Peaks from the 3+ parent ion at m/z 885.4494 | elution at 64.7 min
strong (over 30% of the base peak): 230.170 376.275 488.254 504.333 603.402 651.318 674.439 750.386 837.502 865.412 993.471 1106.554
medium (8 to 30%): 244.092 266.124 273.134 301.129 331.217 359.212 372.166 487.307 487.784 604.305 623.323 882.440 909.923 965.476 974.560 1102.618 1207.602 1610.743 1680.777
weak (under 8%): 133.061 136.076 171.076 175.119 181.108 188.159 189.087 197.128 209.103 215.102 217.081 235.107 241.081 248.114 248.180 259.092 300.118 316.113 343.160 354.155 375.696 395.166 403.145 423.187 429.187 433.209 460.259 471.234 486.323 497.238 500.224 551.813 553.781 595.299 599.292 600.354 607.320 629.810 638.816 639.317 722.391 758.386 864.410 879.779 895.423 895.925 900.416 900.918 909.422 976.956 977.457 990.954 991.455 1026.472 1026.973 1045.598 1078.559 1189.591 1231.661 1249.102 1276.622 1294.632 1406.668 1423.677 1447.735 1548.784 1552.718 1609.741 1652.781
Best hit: [TMT6plex]-EEYVDQLTSEEGAHYAVQK[TMT6plex] (near certain)
Mods: a TMT 6/10/11-plex tag on the N-terminus and a TMT 6/10/11-plex tag on K19 | Formula: C111[13C]8H182N26[15N]2O40 | Observed mass: 2653.326 Da | Residues the ladder does not order: none
Identified fragments: 136.076 is imm Y; 171.076 is int TS-H2O; 181.108 is int AH-CO; 189.087 is int TS; 209.103 is int AH; 215.102 is int VD; 217.081 is int SE; 230.170 is whole tag; 235.107 is int YA; 241.081 is int EE-H2O; 244.092 is int DQ; 259.092 is int EE; 266.124 is int GAH; 273.134 is int HY-CO; 301.129 is int HY; 316.113 is int EEG; 331.217 is a1; 343.160 is int VDQ; 359.212 is b1; 372.166 is int AHY; 376.275 is y1; 395.166 is int EGAH; 403.145 is int SEEG; 429.187 is int GAHY; 460.259 is a2; 471.234 is int HYAV; 486.323 is y2-H2O; 487.307 is y2-NH3; 487.784 is y6^2+; 488.254 is b2; 504.333 is y2; 551.813 is y8^2+; 603.402 is y3; 623.323 is a3; 651.318 is b3; 674.439 is y4; 722.391 is a4; 750.386 is b4; 837.502 is y5; 865.412 is b5; 879.779 is parent-NH3^3+; 900.416 is b14-H2O^2+; 900.918 is b14-H2O^2+ M+1; 909.422 is b14^2+; 909.923 is b14^2+ M+1; 965.476 is a6; 974.560 is y6; 990.954 is b15^2+; 991.455 is b15^2+ M+1; 993.471 is b6; 1026.472 is b16^2+; 1026.973 is b16^2+ M+1; 1045.598 is y7; 1078.559 is a7; 1102.618 is y8; 1106.554 is b7; 1189.591 is b8-H2O; 1207.602 is b8; 1231.661 is y9; 1276.622 is b9-H2O; 1294.632 is b9; 1423.677 is b10; 1447.735 is y11; 1548.784 is y12; 1552.718 is b11; 1609.741 is b12; 1610.743 is b12 M+1; 1652.781 is a13; 1680.777 is b13

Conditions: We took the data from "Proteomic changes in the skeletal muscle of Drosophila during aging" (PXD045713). Material from Drosophila melanogaster was analysed. Sample details: run type: fraction series; strain: w1118; material: thorax (skeletal muscle), male; mixed conditions: age 1 week and 8 weeks; fraction: 2. Enzyme: trypsin. Instrument: Orbitrap Fusion; fragmentation: HCD.